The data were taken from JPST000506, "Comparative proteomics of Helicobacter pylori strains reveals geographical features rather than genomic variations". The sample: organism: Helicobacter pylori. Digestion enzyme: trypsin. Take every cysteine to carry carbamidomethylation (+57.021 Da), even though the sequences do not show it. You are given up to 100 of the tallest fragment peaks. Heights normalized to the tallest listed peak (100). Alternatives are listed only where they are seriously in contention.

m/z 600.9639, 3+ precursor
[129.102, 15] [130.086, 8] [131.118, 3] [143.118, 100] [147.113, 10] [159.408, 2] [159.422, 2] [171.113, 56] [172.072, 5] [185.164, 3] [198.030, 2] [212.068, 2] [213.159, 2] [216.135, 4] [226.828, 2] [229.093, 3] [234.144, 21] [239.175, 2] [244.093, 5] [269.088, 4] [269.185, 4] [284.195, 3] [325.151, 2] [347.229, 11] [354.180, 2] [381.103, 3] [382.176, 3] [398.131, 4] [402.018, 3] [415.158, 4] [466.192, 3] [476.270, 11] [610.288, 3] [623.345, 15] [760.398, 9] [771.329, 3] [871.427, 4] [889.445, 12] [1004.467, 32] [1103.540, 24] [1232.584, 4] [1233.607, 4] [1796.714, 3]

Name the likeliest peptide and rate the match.
AVLGNNEVDEHFELSK
P(correct): 99%

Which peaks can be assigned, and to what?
{"y1-H2O": 129.102, "y1-NH3": 130.086, "a2": 143.118, "y1": 147.113, "b2": 171.113, "int. GN": 172.072, "int. VL-CO": 185.164, "int. VL": 213.159, "y2-H2O": 216.135, "int. NN": 229.093, "y2": 234.144, "int. NE": 244.093, "b3": 284.195, "y3": 347.229, "int. GNNE": 415.158, "y4": 476.270, "y5": 623.345, "y6": 760.398, "y7-H2O": 871.427, "y7": 889.445, "y8": 1004.467, "y9": 1103.540, "y10": 1232.584}

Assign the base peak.
You are looking at a2 at m/z 143.118, which corresponds to the first 2 residues (AV), charge 1+, minus CO.

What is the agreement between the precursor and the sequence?
We calculate m/z 600.9636, so the error is +0.5 ppm.

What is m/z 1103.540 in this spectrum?
The ion observed at m/z 1103.540 is y9. It represents the last 9 residues (VDEHFELSK), charge 1+.